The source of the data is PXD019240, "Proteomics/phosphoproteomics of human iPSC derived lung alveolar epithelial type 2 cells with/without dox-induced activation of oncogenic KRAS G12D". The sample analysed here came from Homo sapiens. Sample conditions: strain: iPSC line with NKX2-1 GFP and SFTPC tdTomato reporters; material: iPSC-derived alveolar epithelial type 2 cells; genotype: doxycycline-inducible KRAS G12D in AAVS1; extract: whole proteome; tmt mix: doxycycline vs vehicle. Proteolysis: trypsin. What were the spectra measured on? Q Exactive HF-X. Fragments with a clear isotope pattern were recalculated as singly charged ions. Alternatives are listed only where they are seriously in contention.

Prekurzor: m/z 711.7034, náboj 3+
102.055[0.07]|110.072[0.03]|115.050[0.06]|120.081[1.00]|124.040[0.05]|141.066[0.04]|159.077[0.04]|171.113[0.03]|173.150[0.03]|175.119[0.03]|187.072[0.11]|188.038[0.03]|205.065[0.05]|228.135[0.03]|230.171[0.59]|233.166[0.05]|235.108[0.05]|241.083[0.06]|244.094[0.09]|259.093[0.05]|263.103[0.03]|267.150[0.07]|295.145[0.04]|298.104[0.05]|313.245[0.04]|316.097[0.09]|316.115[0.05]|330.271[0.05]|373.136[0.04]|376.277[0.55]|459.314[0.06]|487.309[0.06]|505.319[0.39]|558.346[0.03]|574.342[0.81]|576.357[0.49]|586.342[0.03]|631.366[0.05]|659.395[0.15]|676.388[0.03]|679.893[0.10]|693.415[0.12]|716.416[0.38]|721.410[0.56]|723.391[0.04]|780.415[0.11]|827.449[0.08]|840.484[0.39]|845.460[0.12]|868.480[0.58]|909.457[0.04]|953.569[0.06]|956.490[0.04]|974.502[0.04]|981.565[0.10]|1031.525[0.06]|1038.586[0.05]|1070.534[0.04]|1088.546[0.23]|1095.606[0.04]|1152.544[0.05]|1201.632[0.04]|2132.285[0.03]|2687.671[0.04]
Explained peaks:
- 376.277: y1+ +K(tmt)
- 505.319: y2+ +E
- 576.357: y3+ +A
- 723.391: y4+ +M(ox)
- 780.415: y5+ +G
- 909.457: y6+ +E
- 1152.544: y9+ +GGE
- 459.314: b2+ +K(tmt)T
- 574.342: b3+ +D
- 721.410: b4+ +F
- 868.480: b5+ +F
- 981.565: b6+ +I
- 1038.586: b7+ +G
- 1095.606: b8+ +G
- 487.309: y2-H2O+
- 558.346: y3-H2O+
- 659.395: y4-CH4SO+
- 716.416: y5-CH4SO+
- 845.460: y6-CH4SO+
- 974.502: y7-CH4SO+
- 1031.525: y8-CH4SO+
- 1088.546: y9-CH4SO+
- 1201.632: y10-CH4SO+
- 330.271: a1+
- 693.415: a4+
- 840.484: a5+
- 953.569: a6+
- 115.050: int(GG)
- 159.077: int(GE-CO)
- 171.113: int(IG)
- 187.072: int(GE)
- 205.065: int(GM(ox))
- 228.135: int(IGG)
- 235.108: int(DF-CO)
- 241.083: int(EE-H2O)
- 244.094: int(GGE)
- 259.093: int(EE)
- 263.103: int(DF)
- 267.150: int(FF-CO)
- 295.145: int(FF)
- 298.104: int(GEE-H2O)
- 316.115: int(GEE)
- 373.136: int(GGEE)
- 102.055: imm E
- 120.081: imm F
- 230.171: whole tag
What it could be:
- K(tmt)TDFFIGGEEGM(ox)AEK(tmt) (confidence 99%)
Modified residues: a TMT 6/10/11-plex tag on K1, oxidation on M12 and a TMT 6/10/11-plex tag on K15
Monoisotopic mass: 2132.0866 Da
Precursor error: +0.9 ppm
Bond coverage: 13 of 14
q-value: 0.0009
Source protein: Nuclear migration protein nudC (NUDC, Q9Y266)
Taxon: Homo sapiens